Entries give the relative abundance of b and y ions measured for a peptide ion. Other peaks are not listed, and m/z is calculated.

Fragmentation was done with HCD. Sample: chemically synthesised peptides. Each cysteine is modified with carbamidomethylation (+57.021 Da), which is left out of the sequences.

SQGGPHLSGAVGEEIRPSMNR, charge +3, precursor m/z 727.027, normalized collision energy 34
175.119: 0.140 y1 | 216.098: 0.126 b2
273.119: 0.030 b3 | 289.162: 0.008 y2
302.647: 0.009 y5²⁺ | 330.141: 0.023 b4
380.698: 0.013 y6²⁺ | 420.202: 0.006 y3
437.240: 0.280 y7²⁺ | 446.717: 0.004 b10²⁺
501.761: 0.088 y8²⁺ | 507.234: 0.005 y4
564.253: 0.131 b6 | 589.283: 0.018 b13²⁺
594.793: 0.061 y10²⁺ | 604.287: 0.186 y5
644.327: 0.043 y11²⁺ | 677.337: 0.123 b7
679.846: 0.038 y12²⁺ | 708.357: 0.243 y13²⁺
751.873: 1.000 y14²⁺ | 764.369: 0.045 b8
788.397: 0.034 b16²⁺ | 808.415: 0.669 y15²⁺
821.390: 0.018 b9 | 873.472: 0.011 y7
876.944: 0.208 y16²⁺ | 880.440: 0.014 b18²⁺
892.427: 0.066 b10 | 925.471: 0.160 y17²⁺
945.960: 0.014 b19²⁺ | 953.981: 0.074 y18²⁺
982.492: 0.374 y19²⁺ | 991.496: 0.042 b11
1002.515: 0.007 y8 | 1002.981: 0.041 b20²⁺
1048.517: 0.018 b12 | 1177.560: 0.035 b13
1188.579: 0.008 y10 | 1287.647: 0.006 y11
1306.602: 0.062 b14 | 1502.738: 0.008 y14

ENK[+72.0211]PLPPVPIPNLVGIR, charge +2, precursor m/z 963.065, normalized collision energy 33
175.119: 0.070 y1 | 244.093: 0.009 b2
288.203: 0.014 y2 | 345.224: 0.029 y3
444.209: 0.266 b3 | 444.293: 0.020 y4
489.808: 0.013 y9²⁺ | 539.343: 0.008 y10²⁺
541.262: 0.021 b4 | 636.395: 0.558 y12²⁺
654.346: 0.027 b5 | 768.473: 0.141 y7
841.522: 0.014 y15²⁺ | 881.557: 0.011 y8
947.520: 0.018 b8 | 978.609: 0.401 y9
1077.678: 0.033 y10 | 1157.656: 0.008 b10
1174.731: 0.169 y11 | 1271.783: 1.000 y12
1384.867: 0.056 y13 | 1481.920: 0.344 y14

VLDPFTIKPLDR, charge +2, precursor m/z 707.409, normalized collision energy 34
175.119: 0.257 y1 | 213.160: 0.129 b2
290.146: 0.015 y2 | 328.187: 0.130 b3
403.230: 0.015 y3 | 421.758: 0.148 y7²⁺
425.239: 0.017 b4 | 495.293: 0.120 y8²⁺
500.283: 0.493 y4 | 543.819: 1.000 y9²⁺
572.308: 0.013 b5 | 601.332: 0.196 y10²⁺
628.378: 0.386 y5 | 657.874: 0.041 y11²⁺
673.356: 0.023 b6 | 741.462: 0.323 y6
842.509: 0.519 y7 | 989.578: 0.180 y8
1086.631: 0.605 y9 | 1201.658: 0.210 y10
1239.698: 0.013 b11 | 1314.742: 0.018 y11

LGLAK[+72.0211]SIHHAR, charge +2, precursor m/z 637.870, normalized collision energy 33
171.113: 0.150 b2 | 175.119: 0.272 y1
246.156: 0.235 y2 | 284.197: 0.253 b3
355.234: 0.085 b4 | 360.699: 0.035 y6²⁺
383.215: 0.508 y3 | 460.757: 0.211 y7²⁺
496.275: 0.407 y8²⁺ | 520.274: 0.559 y4
552.817: 0.276 y9²⁺ | 555.350: 0.049 b5
581.328: 0.364 y10²⁺ | 633.358: 0.250 y5
642.382: 0.043 b6 | 720.390: 1.000 y6
755.466: 0.018 b7 | 892.525: 0.106 b8
920.506: 0.685 y7 | 991.543: 0.630 y8
1029.584: 0.064 b9 | 1100.621: 0.030 b10
1104.627: 0.070 y9 | 1161.649: 0.115 y10

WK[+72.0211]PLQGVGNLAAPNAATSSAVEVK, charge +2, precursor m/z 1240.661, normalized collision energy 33
246.181: 0.188 y2 | 387.203: 0.469 b2
484.255: 0.196 b3 | 719.393: 0.237 y7
1173.611: 1.000 y12 | 1244.648: 0.266 y13
1315.685: 0.438 y14

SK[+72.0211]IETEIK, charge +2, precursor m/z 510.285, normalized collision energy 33
147.113: 0.144 y1 | 260.197: 0.244 y2
288.155: 0.562 b2 | 366.711: 0.004 y6²⁺
389.239: 0.046 y3 | 401.239: 0.093 b3
466.769: 0.064 y7²⁺ | 490.287: 0.222 y4
530.282: 0.021 b4 | 619.330: 0.381 y5
631.330: 0.008 b5 | 732.414: 1.000 y6
760.372: 0.013 b6 | 932.530: 0.031 y7

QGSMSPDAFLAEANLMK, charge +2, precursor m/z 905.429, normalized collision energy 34
147.113: 0.468 y1 | 186.087: 0.681 b2
273.119: 0.839 b3 | 278.153: 0.463 y2
391.237: 0.209 y3 | 404.160: 0.162 b4
505.280: 0.455 y4 | 576.317: 0.587 y5
705.360: 0.675 y6 | 776.397: 0.739 y7
889.481: 0.543 y8 | 1036.550: 0.413 y9
1107.587: 0.406 y10 | 1222.614: 0.170 y11
1319.666: 1.000 y12 | 1406.698: 0.396 y13

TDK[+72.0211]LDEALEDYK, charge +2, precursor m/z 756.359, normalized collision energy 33
147.113: 0.327 y1 | 217.082: 0.129 b2
310.176: 0.503 y2 | 417.198: 0.775 b3
425.203: 0.325 y3 | 530.282: 0.061 b4
554.246: 0.330 y4 | 648.322: 0.057 y10²⁺
667.330: 0.188 y5 | 738.367: 0.343 y6
867.409: 0.278 y7 | 982.436: 1.000 y8
1095.520: 0.710 y9 | 1295.637: 0.183 y10
1365.606: 0.104 b11

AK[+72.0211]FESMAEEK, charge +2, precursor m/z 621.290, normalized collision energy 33
147.113: 0.090 y1 | 272.160: 0.478 b2
276.155: 0.138 y2 | 405.198: 0.094 y3
419.194: 0.012 b7²⁺ | 419.229: 0.064 b3
476.235: 0.168 y4 | 585.771: 0.058 y9²⁺
607.276: 0.090 y5 | 694.308: 0.281 y6
823.350: 0.346 y7 | 970.419: 1.000 y8
1170.535: 0.013 y9

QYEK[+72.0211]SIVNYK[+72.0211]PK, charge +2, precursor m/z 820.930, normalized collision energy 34
147.113: 0.170 y1 | 244.166: 1.000 y2
292.129: 0.168 b2 | 421.172: 0.265 b3
444.282: 0.497 y3 | 607.345: 0.154 y4
621.288: 0.029 b4 | 708.320: 0.029 b5
721.388: 0.405 y5 | 820.456: 0.648 y6
821.404: 0.101 b6 | 933.540: 0.320 y7
1020.572: 0.764 y8 | 1197.579: 0.067 b9
1220.688: 0.241 y9 | 1349.731: 0.255 y10

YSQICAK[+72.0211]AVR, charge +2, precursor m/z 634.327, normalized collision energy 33
175.119: 0.430 y1 | 251.103: 0.210 b2
274.187: 0.185 y2 | 308.692: 0.010 y5²⁺
345.224: 0.475 y3 | 379.161: 0.331 b3
492.245: 0.085 b4 | 545.341: 0.529 y4
616.378: 1.000 y5

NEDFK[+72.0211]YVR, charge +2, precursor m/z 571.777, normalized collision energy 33
175.119: 0.354 y1 | 244.093: 0.215 b2
274.187: 0.138 y2 | 319.187: 0.019 y4²⁺
359.120: 0.113 b3 | 392.721: 0.049 y5²⁺
437.251: 0.505 y3 | 506.188: 0.010 b4
637.367: 0.386 y4 | 706.304: 0.009 b5
784.435: 0.559 y5 | 899.462: 1.000 y6
1028.505: 0.101 y7

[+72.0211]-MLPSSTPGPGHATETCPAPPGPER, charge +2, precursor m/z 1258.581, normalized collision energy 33
175.119: 0.596 y1 | 304.162: 0.128 y2
786.370: 0.558 b7 | 1205.562: 1.000 b12

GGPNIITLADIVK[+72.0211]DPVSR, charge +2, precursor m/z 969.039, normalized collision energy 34
175.119: 0.062 y1 | 212.103: 0.361 b3
262.151: 0.042 y2 | 326.146: 0.207 b4
439.230: 0.292 b5 | 458.272: 1.000 y4
552.314: 0.091 b6 | 573.299: 0.102 y5
653.362: 0.066 b7 | 766.446: 0.031 b8
773.415: 0.138 y6 | 872.484: 0.172 y7
985.568: 0.236 y8 | 1100.595: 0.237 y9
1171.632: 0.490 y10 | 1284.716: 0.219 y11
1385.763: 0.637 y12 | 1498.848: 0.426 y13